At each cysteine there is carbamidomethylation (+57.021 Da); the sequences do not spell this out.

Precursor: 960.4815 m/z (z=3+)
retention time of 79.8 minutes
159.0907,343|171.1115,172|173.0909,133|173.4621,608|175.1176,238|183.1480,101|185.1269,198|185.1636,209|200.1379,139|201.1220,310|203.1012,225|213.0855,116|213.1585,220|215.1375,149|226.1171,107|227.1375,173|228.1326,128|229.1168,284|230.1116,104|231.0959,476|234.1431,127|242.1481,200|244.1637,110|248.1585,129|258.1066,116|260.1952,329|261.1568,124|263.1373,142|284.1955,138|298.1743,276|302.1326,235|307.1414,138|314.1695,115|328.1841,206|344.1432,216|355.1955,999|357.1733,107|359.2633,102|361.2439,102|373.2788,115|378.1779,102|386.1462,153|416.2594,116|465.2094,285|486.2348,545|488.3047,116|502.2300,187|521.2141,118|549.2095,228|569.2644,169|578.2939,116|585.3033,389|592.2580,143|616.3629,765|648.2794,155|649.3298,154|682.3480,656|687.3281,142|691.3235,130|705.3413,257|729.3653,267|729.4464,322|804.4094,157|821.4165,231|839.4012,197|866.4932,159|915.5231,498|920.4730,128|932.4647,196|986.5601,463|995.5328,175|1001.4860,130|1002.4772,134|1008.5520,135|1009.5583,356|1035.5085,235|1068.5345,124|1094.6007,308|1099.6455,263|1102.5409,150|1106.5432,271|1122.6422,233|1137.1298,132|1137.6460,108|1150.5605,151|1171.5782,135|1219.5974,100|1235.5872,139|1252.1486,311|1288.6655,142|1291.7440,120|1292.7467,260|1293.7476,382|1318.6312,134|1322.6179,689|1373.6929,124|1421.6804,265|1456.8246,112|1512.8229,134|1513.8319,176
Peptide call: not identified
Precursor neutral mass: 2878.423 Da

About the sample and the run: Sample conditions: organism: mouse gut microbiome with Escherichia coli spike-in; material: feces peptides spiked with E. coli peptides; treatment: 13C-labeled E. coli peptide spike-in; dose: 50 atom% 13C. Digestion: trypsin. Fragmentation by HCD; spectra measured on Orbitrap Fusion.